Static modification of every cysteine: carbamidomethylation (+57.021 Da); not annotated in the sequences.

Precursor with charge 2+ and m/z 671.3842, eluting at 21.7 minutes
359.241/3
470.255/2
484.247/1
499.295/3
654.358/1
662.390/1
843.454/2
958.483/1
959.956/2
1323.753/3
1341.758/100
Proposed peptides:
1. KRVDQAGLDLAR | 90%
Modifications: none | Monoisotopic mass: 1340.7524 Da | Error: +1.0 ppm | Explained intensity: 93% | Bond coverage: 3 of 11 | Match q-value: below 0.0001 | Protein: Intermediate filament-like cell shape determinant creS (creS, A0A0H3CD98) | Organism: Caulobacter vibrioides | Measured neutral mass: 1340.754 Da
Marked peaks: 359.241 [y3]; 499.295 [b4]; 662.390 [p-H2O^2+]; 843.454 [y8]; 958.483 [y9]; 1341.758 [p]

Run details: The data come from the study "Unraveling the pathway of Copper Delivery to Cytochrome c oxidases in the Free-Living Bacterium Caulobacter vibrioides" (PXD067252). Species of origin: Caulobacter vibrioides NA1000. Sample details: strain: NA1000; material: whole cells. Proteins were proteolysed with trypsin. Acquisition instrument: timsTOF Pro.